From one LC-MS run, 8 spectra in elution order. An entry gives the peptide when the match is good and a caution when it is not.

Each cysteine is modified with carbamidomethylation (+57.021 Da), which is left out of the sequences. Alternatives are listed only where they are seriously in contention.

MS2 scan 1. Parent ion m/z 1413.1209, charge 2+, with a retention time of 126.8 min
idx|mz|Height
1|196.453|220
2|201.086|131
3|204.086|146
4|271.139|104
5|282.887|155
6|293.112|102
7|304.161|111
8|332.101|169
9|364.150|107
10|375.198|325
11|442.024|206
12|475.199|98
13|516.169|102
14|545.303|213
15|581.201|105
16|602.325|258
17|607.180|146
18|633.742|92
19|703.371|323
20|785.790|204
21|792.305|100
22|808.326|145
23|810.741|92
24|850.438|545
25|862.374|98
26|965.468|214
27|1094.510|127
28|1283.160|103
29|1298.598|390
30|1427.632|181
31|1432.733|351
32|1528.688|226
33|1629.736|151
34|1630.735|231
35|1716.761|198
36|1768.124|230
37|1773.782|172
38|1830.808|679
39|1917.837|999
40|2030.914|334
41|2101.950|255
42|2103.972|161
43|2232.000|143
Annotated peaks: 201.09 -> internal EA | 271.14 -> b3 | 293.11 -> internal YE | 304.16 -> y2 | 332.10 -> internal NGC | 364.15 -> internal YEA | 375.20 -> y3 | 545.30 -> y5 | 602.33 -> y6 | 703.37 -> y7 | 850.44 -> y8 | 965.47 -> y9 | 1094.51 -> y10 | 1298.60 -> y12 | 1427.63 -> y13 | 1528.69 -> y14 | 1629.74 -> y15 | 1630.74 -> y15 M+1 | 1716.76 -> y16 | 1773.78 -> y17 | 1830.81 -> y18 | 1917.84 -> y19 | 2030.91 -> y20 | 2101.95 -> y21
What it could be:
* VNGCYEALSGGSTTEGFEDFTGGIAER picked at isotope +1	95%

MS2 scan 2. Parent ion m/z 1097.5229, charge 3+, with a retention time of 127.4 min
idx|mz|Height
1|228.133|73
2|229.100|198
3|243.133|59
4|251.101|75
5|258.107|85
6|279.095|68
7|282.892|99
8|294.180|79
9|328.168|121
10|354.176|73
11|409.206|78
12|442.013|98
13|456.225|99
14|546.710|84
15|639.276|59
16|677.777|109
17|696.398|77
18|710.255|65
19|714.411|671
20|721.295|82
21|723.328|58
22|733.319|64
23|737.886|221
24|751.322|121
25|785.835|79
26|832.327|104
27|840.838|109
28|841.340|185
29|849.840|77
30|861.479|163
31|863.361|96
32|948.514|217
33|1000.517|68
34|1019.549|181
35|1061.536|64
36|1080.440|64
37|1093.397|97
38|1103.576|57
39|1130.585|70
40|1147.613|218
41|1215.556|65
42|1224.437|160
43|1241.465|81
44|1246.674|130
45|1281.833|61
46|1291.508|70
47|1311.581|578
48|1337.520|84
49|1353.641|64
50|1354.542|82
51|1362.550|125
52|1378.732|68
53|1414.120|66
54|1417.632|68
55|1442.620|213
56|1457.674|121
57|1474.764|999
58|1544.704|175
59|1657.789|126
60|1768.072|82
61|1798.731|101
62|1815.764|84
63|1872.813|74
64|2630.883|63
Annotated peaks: 228.13 -> internal VQ | 229.10 -> internal PM | 258.11 -> b2 | 328.17 -> internal VPM | 354.18 -> internal PQGA | 456.23 -> internal PMVQ | 546.71 -> b11-H2O(2+) | 677.78 -> b13(2+) | 696.40 -> y7-H2O | 710.26 -> b6-NH3 | 714.41 -> y7 | 721.30 -> b14(2+) | 737.89 -> y14(2+) | 849.84 -> b17-H2O(2+) | 861.48 -> y8 | 948.51 -> y9 | 1019.55 -> y10 | 1093.40 -> b11-NH3 | 1130.59 -> y11-NH3 | 1147.61 -> y11 | 1224.44 -> b12-NH3 | 1241.47 -> b12 | 1246.67 -> y12 | 1337.52 -> b13-NH3 | 1354.54 -> b13 | 1474.76 -> y14 | 1798.73 -> b18-NH3 | 1815.76 -> b18
What it could be:
* QESNHMGPDGGMLSSSTVPMVQASFPQGALTK picked at isotope +1	90%

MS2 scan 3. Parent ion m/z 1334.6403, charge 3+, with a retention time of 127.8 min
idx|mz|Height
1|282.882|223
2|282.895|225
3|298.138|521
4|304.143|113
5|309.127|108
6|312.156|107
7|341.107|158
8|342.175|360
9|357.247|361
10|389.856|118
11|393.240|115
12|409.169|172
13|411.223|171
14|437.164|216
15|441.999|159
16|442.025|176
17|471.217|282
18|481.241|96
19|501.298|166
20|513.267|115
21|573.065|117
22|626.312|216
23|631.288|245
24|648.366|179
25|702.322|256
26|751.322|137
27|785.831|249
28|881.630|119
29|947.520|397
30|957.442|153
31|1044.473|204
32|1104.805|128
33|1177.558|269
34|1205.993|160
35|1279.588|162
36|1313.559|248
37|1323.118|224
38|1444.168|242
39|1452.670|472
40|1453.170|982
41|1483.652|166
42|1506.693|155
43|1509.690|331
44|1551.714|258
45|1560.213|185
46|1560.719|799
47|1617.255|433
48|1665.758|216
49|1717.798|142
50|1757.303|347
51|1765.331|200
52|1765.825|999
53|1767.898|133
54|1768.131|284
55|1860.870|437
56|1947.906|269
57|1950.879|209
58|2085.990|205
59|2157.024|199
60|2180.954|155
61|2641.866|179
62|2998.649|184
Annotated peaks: 298.14 -> internal EPA | 342.18 -> b3 | 357.25 -> y3 | 411.22 -> internal PAEI | 471.22 -> b4 | 501.30 -> y5 | 626.31 -> internal PAEITN | 648.37 -> y6 | 751.32 -> b7-NH3 | 947.52 -> y9 | 1444.17 -> y29-NH3(2+) | 1452.67 -> y29(2+) | 1453.17 -> y29(2+) M+1 | 1506.69 -> y14 | 1509.69 -> y30(2+) | 1551.71 -> y31-NH3(2+) | 1560.21 -> y31(2+) | 1560.72 -> y31(2+) M+1 | 1765.33 -> y35(2+) | 1765.83 -> y35(2+) M+1 | 1860.87 -> y18 | 1947.91 -> y19
What it could be:
* LNNEPAEITNPYSAAASTAHSPVSAAEDEDGEIFGSPLK picked at isotope +2	85%
* none of these	15%

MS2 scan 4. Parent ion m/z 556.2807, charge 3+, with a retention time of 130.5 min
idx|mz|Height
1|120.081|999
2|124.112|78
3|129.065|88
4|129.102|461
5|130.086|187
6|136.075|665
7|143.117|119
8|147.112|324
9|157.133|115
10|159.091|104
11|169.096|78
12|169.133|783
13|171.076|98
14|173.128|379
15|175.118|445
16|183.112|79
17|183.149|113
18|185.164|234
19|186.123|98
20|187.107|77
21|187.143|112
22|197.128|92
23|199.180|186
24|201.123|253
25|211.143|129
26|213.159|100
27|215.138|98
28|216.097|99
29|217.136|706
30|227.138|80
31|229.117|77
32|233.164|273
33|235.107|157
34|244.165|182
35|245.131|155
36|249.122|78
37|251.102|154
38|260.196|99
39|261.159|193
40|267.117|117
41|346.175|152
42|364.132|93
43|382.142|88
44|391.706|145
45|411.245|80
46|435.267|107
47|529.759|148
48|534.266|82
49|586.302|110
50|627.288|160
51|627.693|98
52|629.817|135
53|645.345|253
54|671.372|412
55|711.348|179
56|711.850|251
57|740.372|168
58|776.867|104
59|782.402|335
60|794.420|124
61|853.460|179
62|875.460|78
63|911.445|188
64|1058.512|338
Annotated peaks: 120.08 -> Imm-F | 136.08 -> Imm-Y | 175.12 -> y1 | 217.14 -> a2 | 245.13 -> b2 | 364.13 -> internal MYS-H2O | 382.14 -> internal MYS | 391.71 -> y6(2+) | 411.25 -> y3 | 529.76 -> y8(2+) | 586.30 -> y9(2+) | 629.82 -> y10(2+) | 645.35 -> y5 | 711.35 -> y11(2+) | 711.85 -> y11(2+) M+1 | 776.87 -> y12(2+) | 782.40 -> y6 | 911.45 -> y7 | 1058.51 -> y8
What it could be:
* IMYSIFEHSFHVR picked at isotope +1	99%

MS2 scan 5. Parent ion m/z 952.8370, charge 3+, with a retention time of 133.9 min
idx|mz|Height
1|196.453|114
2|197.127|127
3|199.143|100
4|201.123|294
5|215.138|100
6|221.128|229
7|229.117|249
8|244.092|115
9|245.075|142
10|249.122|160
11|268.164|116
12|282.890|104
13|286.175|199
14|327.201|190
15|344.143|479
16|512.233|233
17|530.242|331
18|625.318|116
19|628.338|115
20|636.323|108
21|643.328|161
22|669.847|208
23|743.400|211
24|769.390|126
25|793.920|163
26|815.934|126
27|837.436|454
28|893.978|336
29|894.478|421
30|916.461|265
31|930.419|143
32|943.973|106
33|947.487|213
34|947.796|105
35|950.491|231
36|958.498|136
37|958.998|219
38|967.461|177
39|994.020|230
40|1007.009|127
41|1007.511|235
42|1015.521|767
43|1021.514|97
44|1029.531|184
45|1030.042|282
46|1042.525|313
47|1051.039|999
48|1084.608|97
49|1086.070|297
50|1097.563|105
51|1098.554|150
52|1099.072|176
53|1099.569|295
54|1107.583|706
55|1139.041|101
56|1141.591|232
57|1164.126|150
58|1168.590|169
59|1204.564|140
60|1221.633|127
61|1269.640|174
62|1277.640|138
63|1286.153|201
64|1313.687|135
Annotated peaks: 199.14 -> internal VV | 201.12 -> internal IS | 229.12 -> internal VE | 244.09 -> internal NE | 245.08 -> internal ED | 268.16 -> b3-H2O | 286.18 -> b3 | 344.14 -> internal VED | 512.23 -> b5-H2O | 530.24 -> b5 | 625.32 -> b6-H2O | 643.33 -> b6 | 743.40 -> y13(2+) | 793.92 -> y14(2+) | 837.44 -> y15(2+) | 893.98 -> y16(2+) | 894.48 -> y16(2+) M+1 | 958.50 -> y17(2+) | 959.00 -> y17(2+) M+1 | 1007.01 -> y18-NH3(2+) | 1007.51 -> y18-NH3(2+) M+1 | 1015.52 -> y18(2+) | 1042.53 -> y19-NH3(2+) | 1051.04 -> y19(2+) | 1099.07 -> y20-NH3(2+) | 1099.57 -> y9-H2O | 1107.58 -> y20(2+) | 1164.13 -> y21(2+) | 1221.63 -> y22(2+) | 1277.64 -> y23-NH3(2+) | 1286.15 -> y23(2+)
What it could be:
* SVVEDILANEISTPTGISATCRR[+0.9840]PIR	20%
* SVVEDILANEISTPTGISATCR[+0.9840]RPIR	20%
* none of these	60%

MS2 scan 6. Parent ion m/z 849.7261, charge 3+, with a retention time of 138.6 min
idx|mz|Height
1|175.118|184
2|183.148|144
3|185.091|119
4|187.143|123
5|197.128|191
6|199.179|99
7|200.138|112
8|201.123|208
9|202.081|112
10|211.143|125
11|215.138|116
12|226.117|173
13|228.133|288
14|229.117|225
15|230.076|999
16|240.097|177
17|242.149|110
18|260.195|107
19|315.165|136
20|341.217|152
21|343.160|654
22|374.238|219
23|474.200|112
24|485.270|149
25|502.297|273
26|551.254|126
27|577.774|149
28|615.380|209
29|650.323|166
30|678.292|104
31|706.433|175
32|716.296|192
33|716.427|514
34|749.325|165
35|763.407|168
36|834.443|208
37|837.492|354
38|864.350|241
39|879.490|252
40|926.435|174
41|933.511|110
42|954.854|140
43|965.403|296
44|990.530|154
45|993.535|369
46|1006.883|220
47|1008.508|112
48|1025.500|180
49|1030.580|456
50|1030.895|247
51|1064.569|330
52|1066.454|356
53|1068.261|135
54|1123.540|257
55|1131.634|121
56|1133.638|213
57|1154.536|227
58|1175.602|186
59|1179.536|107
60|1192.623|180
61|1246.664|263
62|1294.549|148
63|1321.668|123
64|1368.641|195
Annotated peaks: 202.08 -> a2 | 230.08 -> b2 | 260.20 -> y2 | 315.17 -> a3 | 343.16 -> b3 | 374.24 -> y3 | 474.20 -> b4 | 485.27 -> y4-NH3 | 502.30 -> y4 | 615.38 -> y5 | 716.43 -> y6 | 879.49 -> y7 | 993.54 -> y8 | 1064.57 -> y9 | 1175.60 -> y10-NH3 | 1192.62 -> y10 | 1321.67 -> y11
What it could be:
* DNLMQQSFNM[+15.9949]EQANYTIQNLK picked at isotope +1	80%
* DNLMQQ[+0.9840]SFNM[+15.9949]EQANYTIQNLK	5%
* none of these	15%

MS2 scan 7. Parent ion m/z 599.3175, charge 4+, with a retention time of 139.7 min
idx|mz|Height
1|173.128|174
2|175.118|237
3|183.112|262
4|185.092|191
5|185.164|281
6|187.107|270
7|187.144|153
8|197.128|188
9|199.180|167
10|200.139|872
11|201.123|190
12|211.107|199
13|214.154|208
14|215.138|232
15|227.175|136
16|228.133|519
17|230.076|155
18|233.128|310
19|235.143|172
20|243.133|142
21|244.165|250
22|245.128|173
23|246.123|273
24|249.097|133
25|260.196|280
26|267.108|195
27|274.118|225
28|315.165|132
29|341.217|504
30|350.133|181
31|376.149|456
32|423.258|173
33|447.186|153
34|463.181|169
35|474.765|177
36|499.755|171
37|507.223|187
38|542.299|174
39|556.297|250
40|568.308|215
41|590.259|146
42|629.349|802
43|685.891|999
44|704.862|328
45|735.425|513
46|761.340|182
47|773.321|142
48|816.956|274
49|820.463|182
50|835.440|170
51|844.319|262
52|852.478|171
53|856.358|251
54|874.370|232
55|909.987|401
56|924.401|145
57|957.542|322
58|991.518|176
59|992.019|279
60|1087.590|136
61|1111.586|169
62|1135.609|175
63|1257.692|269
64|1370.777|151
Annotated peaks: 200.14 -> a2 | 211.11 -> b2-NH3 | 228.13 -> b2 | 260.20 -> y2 | 315.17 -> b3 | 350.13 -> internal YDA | 376.15 -> internal PYD | 423.26 -> y3 | 447.19 -> internal PYDA | 463.18 -> internal SPYD | 629.35 -> y10(2+) | 685.89 -> y11(2+) | 735.43 -> y12(2+) | 761.34 -> b7 | 816.96 -> y13(2+) | 852.48 -> y14(2+) | 909.99 -> y15(2+) | 924.40 -> b8 | 991.52 -> y16(2+) | 992.02 -> y16(2+) M+1 | 1087.59 -> y8 | 1257.69 -> y10 | 1370.78 -> y11
What it could be:
* NLSPYDAYVLGLIEREHYIK picked at isotope +1	99%

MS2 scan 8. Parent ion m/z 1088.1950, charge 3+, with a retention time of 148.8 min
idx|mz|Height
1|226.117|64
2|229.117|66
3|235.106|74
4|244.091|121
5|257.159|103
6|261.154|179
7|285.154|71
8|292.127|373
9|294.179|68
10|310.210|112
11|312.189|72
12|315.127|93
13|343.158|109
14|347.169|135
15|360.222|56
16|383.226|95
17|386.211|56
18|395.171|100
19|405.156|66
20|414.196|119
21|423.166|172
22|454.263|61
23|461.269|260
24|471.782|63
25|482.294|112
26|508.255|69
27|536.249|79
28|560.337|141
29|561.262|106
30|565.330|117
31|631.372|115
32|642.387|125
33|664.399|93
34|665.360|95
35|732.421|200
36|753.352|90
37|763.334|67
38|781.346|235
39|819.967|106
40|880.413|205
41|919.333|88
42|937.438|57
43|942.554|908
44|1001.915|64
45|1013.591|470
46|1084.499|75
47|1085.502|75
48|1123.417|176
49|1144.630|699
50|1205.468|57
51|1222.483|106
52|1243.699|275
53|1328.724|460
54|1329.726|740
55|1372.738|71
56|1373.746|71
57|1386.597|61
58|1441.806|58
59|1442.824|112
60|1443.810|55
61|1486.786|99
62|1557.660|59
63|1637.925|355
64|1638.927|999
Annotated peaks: 229.12 -> internal VE | 244.09 -> internal NE | 257.16 -> a4 | 261.15 -> y2 | 285.15 -> b4 | 294.18 -> internal PIT-H2O | 312.19 -> internal PIT | 315.13 -> internal ANE | 343.16 -> internal NEV | 360.22 -> y3 | 383.23 -> internal APIT | 414.20 -> b5 | 461.27 -> y4 | 471.78 -> y9(2+) | 482.29 -> internal PITAV | 560.34 -> y5 | 561.26 -> b6 | 631.37 -> y6 | 732.42 -> y7 | 753.35 -> a8 | 763.33 -> b8-H2O | 781.35 -> b8 | 880.41 -> b9 | 937.44 -> b10 | 942.55 -> y9 | 1013.59 -> y10 | 1084.50 -> b11 | 1085.50 -> b11 M+1 | 1144.63 -> y11 | 1243.70 -> y12 | 1372.74 -> y13 | 1373.75 -> y13 M+1 | 1386.60 -> b15 | 1486.79 -> y14 | 1557.66 -> b18
What it could be:
* AGGVEFGYVGFGGGMGGGM[+15.9949]ANEVMAPITAVTVNK picked at isotope +1	70%
* AGGVEFGYVGFGGGM[+15.9949]GGGMANEVMAPITAVTVNK picked at isotope +1	20%

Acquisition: Taxon: Sparus aurata. Gilthead seabream were exposed to mild and more intense levels of different stressors (overcrowding, repeated net-handling, hypoxia) in triplicate tanks, with four fish per tank sampled. Skin mucus proteomes were profiled by shotgun proteomics to find minimally invasive stress biomarkers and stress-related pathway changes. Sample conditions: material: skin mucus; treatment: hypoxia. Digested with trypsin. MS used: Q Exactive.